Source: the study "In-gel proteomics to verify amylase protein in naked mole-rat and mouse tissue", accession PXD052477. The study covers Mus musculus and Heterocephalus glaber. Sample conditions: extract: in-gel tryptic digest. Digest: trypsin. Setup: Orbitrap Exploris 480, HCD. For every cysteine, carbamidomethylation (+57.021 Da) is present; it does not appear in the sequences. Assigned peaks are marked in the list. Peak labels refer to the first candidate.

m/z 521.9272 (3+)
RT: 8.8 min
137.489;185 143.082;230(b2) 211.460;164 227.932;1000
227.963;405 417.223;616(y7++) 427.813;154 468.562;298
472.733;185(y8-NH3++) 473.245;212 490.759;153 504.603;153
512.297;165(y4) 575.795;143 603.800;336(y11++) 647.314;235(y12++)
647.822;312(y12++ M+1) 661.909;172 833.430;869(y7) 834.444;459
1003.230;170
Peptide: AAQSGTSQPSHHSLR, 0.90
Elemental formula: C63H102N24O23 | Matched intensity: 45% | Bonds covered: 5 of 14 | Protein match: Sorbin and SH3 domain-containing protein 1 isoform X8 (Sorbs1, A0AAX6QTY5) | Protein positions: 1233-1247 | Taxon: Heterocephalus glaber | Neutral mass: 1562.760 Da | Order not fixed by the main ion series: G5-Q8, P9-H11, H12-R15